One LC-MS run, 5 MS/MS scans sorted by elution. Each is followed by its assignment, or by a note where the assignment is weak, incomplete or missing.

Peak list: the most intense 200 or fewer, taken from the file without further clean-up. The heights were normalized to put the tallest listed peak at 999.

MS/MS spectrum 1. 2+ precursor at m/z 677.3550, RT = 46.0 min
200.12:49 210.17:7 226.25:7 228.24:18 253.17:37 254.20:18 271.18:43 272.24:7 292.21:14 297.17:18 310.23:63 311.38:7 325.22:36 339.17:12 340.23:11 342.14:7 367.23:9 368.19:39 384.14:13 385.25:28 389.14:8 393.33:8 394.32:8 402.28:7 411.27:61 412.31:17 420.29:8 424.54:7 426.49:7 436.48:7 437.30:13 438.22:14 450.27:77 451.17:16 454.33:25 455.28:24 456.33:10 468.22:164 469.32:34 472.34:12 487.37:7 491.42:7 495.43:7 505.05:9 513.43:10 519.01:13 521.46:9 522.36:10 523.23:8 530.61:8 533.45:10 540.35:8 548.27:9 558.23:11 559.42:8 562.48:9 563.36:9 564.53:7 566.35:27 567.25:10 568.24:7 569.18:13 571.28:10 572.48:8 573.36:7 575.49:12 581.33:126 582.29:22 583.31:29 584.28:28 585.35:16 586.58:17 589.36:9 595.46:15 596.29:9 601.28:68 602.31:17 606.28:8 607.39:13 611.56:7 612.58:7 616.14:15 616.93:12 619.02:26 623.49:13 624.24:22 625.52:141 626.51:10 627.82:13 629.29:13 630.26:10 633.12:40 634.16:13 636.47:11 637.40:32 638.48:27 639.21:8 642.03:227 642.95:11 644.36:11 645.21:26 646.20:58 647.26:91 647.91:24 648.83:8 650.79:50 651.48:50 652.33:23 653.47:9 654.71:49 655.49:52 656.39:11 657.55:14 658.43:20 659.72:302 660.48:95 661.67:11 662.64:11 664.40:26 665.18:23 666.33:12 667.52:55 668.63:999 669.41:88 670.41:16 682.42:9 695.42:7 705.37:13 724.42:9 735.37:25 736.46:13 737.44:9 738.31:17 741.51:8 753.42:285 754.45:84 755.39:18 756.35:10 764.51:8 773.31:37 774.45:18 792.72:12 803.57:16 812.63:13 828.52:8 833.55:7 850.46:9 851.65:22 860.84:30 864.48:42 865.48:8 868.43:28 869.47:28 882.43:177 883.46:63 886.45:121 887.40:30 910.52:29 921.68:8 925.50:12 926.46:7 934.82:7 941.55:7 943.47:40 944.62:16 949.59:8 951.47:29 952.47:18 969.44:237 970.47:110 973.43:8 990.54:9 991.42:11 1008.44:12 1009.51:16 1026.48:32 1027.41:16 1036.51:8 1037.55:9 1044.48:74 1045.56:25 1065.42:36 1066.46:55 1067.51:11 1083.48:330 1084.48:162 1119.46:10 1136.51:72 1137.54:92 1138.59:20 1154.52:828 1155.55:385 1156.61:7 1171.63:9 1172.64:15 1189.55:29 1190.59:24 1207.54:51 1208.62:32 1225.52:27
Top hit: AKANSEATLGTYK (0.99)
PTMs: none
Intensity explained: 68%
Neutral mass: 1352.695 Da
Peak labels: 310.23 y2, 411.27 y3, 468.22 y4, 581.33 y5, 753.42 y7, 882.43 y8, 969.44 y9, 1083.48 y10, 1154.52 y11, 642.03 y12++, 200.12 b2, 271.18 b3, 385.25 b4, 601.28 b6, 773.31 b8, 886.45 b9, 943.47 b10, 1044.48 b11, 1207.54 b12, 450.27 y4-H2O, 664.40 y6-H2O, 735.37 y7-H2O, 864.48 y8-H2O, 951.47 y9-H2O, 1065.42 y10-H2O, 1066.46 y10-NH3, 1136.51 y11-H2O, 1137.54 y11-NH3, 253.17 b3-H2O, 368.19 b4-NH3, 454.33 b5-H2O, 583.31 b6-H2O, 868.43 b9-H2O, 869.47 b9-NH3, 1026.48 b11-H2O, 1189.55 b12-H2O, 668.63 parent-H2O++, 412.31 y3 isotope, 451.17 y4-H2O isotope, 469.32 y4 isotope, 582.29 y5 isotope, 602.31 b6 isotope, 736.46 y7-H2O isotope, 754.45 y7 isotope, 774.45 b8 isotope, 865.48 y8-H2O isotope, 883.46 y8 isotope, 887.40 b9 isotope, 944.62 b10 isotope, 952.47 y9-H2O isotope, 970.47 y9 isotope, 1027.41 b11-H2O isotope, 1045.56 b11 isotope, 1067.51 y10-NH3 isotope, 1084.48 y10 isotope, 1138.59 y11-NH3 isotope, 1155.55 y11 isotope, 1208.62 b12 isotope

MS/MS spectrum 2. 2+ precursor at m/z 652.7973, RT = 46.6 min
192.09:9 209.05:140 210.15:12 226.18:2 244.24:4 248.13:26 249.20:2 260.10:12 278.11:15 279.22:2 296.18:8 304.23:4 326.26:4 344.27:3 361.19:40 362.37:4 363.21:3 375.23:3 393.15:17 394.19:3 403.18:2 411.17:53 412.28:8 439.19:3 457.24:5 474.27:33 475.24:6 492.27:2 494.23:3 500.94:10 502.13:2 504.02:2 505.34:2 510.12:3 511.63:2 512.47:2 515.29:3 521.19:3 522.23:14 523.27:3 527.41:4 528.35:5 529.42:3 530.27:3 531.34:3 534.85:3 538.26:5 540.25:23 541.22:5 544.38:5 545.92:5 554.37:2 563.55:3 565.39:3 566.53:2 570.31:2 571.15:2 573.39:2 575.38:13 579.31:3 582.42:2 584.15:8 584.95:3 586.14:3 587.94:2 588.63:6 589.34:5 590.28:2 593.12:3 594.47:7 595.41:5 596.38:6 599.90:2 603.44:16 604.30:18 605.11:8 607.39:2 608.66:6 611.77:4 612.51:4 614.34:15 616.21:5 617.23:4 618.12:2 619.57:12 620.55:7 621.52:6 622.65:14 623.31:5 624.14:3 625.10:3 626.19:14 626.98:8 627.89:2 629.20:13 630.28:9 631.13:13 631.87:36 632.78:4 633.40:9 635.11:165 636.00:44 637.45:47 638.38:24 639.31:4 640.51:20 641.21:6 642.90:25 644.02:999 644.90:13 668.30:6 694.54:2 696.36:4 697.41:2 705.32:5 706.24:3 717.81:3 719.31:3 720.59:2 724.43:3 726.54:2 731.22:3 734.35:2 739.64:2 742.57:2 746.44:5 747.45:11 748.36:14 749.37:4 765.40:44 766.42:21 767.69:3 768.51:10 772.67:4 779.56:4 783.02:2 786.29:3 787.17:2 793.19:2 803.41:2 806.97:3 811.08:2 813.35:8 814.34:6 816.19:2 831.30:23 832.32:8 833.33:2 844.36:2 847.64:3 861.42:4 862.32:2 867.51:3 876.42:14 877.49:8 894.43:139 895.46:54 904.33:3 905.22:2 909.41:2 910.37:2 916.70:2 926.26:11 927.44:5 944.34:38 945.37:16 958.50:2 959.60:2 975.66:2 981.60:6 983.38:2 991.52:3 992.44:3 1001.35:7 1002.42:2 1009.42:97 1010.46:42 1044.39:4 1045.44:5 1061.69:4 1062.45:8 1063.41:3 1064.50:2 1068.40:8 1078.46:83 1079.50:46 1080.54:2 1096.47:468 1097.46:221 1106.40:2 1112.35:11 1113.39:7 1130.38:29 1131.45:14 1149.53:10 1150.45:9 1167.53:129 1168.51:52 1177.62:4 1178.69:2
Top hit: HASDEQYLGER (0.99)
PTMs: none
Intensity explained: 71%
Neutral mass: 1303.580 Da
Peak labels: 361.19 y3, 474.27 y4, 637.45 y5, 765.40 y6, 894.43 y7, 1009.42 y8, 1096.47 y9, 1167.53 y10, 209.05 b2, 411.17 b4, 540.25 b5, 831.30 b7, 944.34 b8, 1130.38 b10, 1078.46 y9-H2O, 644.02 parent-H2O++, 362.37 y3 isotope, 412.28 b4 isotope, 475.24 y4 isotope, 541.22 b5 isotope, 638.38 y5 isotope, 766.42 y6 isotope, 832.32 b7 isotope, 895.46 y7 isotope, 945.37 b8 isotope, 1010.46 y8 isotope, 1097.46 y9 isotope, 1131.45 b10 isotope, 1168.51 y10 isotope

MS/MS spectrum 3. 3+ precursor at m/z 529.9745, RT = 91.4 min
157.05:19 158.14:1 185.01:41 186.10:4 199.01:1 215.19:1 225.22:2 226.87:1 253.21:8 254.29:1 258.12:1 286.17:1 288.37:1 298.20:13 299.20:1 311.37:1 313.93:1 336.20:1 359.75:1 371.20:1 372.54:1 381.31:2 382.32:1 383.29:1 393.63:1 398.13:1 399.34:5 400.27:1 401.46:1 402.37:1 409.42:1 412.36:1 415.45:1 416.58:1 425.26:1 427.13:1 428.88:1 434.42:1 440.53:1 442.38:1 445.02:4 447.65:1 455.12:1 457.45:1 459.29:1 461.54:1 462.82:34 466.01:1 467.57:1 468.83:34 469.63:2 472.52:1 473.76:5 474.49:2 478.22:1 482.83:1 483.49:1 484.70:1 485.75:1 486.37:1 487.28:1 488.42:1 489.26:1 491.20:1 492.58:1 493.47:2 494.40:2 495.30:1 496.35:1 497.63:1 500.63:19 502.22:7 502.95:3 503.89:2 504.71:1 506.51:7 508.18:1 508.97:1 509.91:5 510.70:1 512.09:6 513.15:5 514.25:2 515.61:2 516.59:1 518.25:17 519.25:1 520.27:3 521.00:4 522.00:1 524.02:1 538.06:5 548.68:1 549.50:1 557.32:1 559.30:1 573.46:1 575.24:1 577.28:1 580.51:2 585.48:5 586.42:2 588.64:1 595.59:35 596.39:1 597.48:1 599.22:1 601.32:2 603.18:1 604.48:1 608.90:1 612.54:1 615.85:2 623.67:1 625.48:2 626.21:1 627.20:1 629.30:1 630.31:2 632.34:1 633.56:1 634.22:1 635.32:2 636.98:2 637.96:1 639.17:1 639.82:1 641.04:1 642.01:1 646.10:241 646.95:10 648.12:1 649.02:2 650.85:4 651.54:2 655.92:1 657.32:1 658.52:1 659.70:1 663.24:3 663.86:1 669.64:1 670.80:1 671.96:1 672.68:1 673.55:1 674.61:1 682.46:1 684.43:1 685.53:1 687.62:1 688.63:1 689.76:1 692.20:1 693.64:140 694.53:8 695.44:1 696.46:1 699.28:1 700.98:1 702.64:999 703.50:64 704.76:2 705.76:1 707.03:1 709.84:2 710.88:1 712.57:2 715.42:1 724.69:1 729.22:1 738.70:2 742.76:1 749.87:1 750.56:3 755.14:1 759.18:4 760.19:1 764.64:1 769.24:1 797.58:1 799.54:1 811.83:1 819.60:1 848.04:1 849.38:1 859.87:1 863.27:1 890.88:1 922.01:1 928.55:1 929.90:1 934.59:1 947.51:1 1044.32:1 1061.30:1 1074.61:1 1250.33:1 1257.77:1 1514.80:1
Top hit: ALLTDSVFRPLVEK (0.60); something unlisted (0.40)
Neutral mass: 1586.902 Da
Peak labels: 595.59 y10++, 646.10 y11++, 702.64 y12++, 468.83 y12+++, 185.01 b2, 693.64 y12-H2O++, 462.82 y12-H2O+++

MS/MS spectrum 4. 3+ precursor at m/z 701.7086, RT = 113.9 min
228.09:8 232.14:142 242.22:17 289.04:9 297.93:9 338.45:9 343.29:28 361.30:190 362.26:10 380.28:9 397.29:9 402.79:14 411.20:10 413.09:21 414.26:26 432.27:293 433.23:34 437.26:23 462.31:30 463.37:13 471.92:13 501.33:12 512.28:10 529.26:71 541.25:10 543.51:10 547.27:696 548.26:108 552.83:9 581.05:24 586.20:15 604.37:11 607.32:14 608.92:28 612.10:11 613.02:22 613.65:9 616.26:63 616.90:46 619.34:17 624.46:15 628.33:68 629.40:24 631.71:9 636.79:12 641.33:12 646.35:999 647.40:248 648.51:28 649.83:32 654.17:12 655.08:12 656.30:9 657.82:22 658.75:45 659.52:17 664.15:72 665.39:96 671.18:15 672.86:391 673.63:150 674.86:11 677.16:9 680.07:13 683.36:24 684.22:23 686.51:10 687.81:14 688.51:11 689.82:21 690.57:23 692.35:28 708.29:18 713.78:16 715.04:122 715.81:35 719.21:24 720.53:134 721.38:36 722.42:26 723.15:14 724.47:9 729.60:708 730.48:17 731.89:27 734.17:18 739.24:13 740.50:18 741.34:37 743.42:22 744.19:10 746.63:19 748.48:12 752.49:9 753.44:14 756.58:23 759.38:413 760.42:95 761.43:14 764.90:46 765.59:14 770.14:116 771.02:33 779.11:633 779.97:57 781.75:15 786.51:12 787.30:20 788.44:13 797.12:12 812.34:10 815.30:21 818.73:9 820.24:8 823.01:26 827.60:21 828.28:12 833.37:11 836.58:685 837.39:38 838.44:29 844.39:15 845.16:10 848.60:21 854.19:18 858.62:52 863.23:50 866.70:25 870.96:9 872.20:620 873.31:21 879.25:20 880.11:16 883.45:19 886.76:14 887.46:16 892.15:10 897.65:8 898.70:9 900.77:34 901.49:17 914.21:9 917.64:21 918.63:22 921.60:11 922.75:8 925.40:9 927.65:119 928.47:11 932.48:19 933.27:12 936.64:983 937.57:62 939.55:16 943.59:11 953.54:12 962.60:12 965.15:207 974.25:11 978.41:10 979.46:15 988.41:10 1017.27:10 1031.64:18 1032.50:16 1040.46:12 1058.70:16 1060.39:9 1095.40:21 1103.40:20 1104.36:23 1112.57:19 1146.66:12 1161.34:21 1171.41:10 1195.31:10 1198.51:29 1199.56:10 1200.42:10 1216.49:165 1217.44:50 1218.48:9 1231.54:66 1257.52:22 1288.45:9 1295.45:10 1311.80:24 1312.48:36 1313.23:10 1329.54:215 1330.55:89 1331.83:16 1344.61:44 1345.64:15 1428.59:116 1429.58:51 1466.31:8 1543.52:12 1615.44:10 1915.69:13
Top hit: KYGLAADNVLDALLVDAEGR (0.99)
PTMs: none
Intensity explained: 68%
Neutral mass: 2102.104 Da
Peak labels: 232.14 y2, 361.30 y3, 432.27 y4, 547.27 y5, 646.35 y6, 759.38 y7, 462.31 b4, 581.05 b11++, 1231.54 b12, 616.26 b12++, 1344.61 b13, 672.86 b13++, 729.60 b14++, 779.11 b15++, 836.58 b16++, 872.20 b17++, 936.64 b18++, 965.15 b19++, 414.26 y4-H2O, 529.26 y5-H2O, 628.33 y6-H2O, 720.53 b14-H2O++, 770.14 b15-H2O++, 827.60 b16-H2O++, 927.65 b18-H2O++, 362.26 y3 isotope, 433.23 y4 isotope, 463.37 b4 isotope, 548.26 y5 isotope, 647.40 y6 isotope, 760.42 y7 isotope, 1345.64 b13 isotope

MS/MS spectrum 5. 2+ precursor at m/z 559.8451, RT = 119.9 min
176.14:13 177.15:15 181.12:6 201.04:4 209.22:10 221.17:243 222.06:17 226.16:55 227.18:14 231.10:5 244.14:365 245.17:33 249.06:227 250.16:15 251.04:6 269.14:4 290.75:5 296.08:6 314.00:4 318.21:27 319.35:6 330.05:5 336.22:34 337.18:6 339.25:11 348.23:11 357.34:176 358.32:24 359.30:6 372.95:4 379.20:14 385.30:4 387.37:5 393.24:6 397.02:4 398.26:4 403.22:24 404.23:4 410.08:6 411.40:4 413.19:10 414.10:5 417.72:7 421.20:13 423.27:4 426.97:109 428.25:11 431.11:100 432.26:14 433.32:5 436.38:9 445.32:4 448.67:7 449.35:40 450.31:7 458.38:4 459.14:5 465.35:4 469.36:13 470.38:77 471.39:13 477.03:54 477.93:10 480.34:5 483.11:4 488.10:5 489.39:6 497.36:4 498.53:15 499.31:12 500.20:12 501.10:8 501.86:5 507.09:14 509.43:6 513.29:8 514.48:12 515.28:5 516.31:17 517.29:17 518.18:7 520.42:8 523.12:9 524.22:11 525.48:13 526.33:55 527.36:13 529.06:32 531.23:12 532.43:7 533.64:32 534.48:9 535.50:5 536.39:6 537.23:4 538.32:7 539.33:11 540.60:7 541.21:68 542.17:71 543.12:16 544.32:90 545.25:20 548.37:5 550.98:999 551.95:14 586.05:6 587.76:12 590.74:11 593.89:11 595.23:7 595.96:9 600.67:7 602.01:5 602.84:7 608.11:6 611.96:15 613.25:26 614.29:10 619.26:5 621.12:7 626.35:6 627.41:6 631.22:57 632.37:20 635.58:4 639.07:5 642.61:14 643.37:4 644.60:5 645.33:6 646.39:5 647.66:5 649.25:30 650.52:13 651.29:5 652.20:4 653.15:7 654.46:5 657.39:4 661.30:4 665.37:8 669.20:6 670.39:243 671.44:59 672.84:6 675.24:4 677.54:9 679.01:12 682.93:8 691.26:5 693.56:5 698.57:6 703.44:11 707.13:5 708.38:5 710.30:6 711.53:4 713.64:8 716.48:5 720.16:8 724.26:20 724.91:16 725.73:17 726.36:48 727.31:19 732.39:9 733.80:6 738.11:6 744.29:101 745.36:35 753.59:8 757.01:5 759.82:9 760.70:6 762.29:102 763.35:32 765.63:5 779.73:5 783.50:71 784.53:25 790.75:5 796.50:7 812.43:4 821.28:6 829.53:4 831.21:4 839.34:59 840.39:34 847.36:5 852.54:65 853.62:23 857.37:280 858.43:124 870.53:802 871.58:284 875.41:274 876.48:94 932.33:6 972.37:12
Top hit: TFSLLSLLPK (0.99)
PTMs: none
Intensity explained: 76%
Neutral mass: 1117.676 Da
Peak labels: 244.14 y2, 357.34 y3, 470.38 y4, 670.39 y6, 783.50 y7, 870.53 y8, 249.06 b2, 336.22 b3, 449.35 b4, 649.25 b6, 762.29 b7, 875.41 b8, 226.16 y2-H2O, 852.54 y8-H2O, 426.97 y8-H2O++, 318.21 b3-H2O, 431.11 b4-H2O, 544.32 b5-H2O, 631.22 b6-H2O, 744.29 b7-H2O, 857.37 b8-H2O, 221.17 a2, 550.98 parent-H2O++, 358.32 y3 isotope, 432.26 b4-H2O isotope, 450.31 b4 isotope, 471.39 y4 isotope, 545.25 b5-H2O isotope, 632.37 b6-H2O isotope, 671.44 y6 isotope, 745.36 b7-H2O isotope, 763.35 b7 isotope, 784.53 y7 isotope, 853.62 y8-H2O isotope, 858.43 b8-H2O isotope, 871.58 y8 isotope, 876.48 b8 isotope

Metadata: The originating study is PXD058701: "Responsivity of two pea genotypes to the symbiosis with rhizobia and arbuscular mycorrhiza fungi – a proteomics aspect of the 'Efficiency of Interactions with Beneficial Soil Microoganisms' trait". The sample was taken from Lathyrus oleraceus. Roots ground frozen, phenol extraction with methanol/ammonium acetate precipitation, TCEP/iodoacetamide, trypsin digestion, C18 stage-tip cleanup; label-free nanoLC (PepMap C18) DDA on LTQ-Orbitrap XL. Sample conditions: strain: k-3358 (low responsive); material: root; treatment: non-inoculated control; time: 4 weeks growth; medium: non-sterile soil. Proteolysis was carried out with trypsin. Note that fragmentation was by CID. Fragment tolerance: 0.5 m/z.